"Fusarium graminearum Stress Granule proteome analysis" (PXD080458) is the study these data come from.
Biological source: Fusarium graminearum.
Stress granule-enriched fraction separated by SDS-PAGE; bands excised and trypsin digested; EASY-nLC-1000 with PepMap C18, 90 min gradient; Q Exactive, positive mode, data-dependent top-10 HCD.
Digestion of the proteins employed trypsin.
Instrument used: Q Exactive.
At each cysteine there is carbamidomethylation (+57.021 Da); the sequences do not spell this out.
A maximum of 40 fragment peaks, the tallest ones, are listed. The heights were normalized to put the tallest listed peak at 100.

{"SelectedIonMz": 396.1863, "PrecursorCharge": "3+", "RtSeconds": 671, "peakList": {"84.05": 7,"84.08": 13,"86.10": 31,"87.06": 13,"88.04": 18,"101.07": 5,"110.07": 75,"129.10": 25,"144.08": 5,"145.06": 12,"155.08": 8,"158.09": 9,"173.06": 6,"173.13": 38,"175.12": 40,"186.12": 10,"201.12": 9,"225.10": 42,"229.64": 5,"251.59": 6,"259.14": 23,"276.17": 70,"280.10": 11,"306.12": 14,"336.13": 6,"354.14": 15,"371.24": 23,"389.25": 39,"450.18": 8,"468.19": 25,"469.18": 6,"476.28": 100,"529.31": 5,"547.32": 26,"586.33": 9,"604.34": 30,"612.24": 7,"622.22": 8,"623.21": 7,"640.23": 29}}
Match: HSENN[+0.9840]GASITR
Estimated confidence: 0.95
Elemental formula: C46H75N17O20 | Calculated mass: 1185.5374 Da | Intensity explained: 87% | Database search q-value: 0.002 | Taxon: Gibberella zeae | Observed mass: 1185.537 Da | Order not fixed by the main ion series: H1-S2
Marked peaks: 84.05 is Imm-E-H2O; 86.10 is Imm-L/I; 87.06 is Imm-N; 110.07 is Imm-H; 145.06 is internal N[+0.9840]G-CO; 158.09 is y1-NH3; 173.06 is internal N[+0.9840]G; 173.13 is internal SI-CO; 175.12 is y1; 186.12 is y3-H2O^2; 201.12 is internal SI; 225.10 is b2; 229.64 is y4-H2O^2; 259.14 is y2-NH3; 276.17 is y2; 336.13 is b3-H2O; 354.14 is b3; 371.24 is y3-H2O; 389.25 is y3; 450.18 is b4-H2O; 468.19 is b4; 476.28 is y4; 529.31 is y5-H2O; 547.32 is y5; 586.33 is y6-H2O; 604.34 is y6; 612.24 is a6; 622.22 is b6-H2O; 623.21 is b6-NH3; 640.23 is b6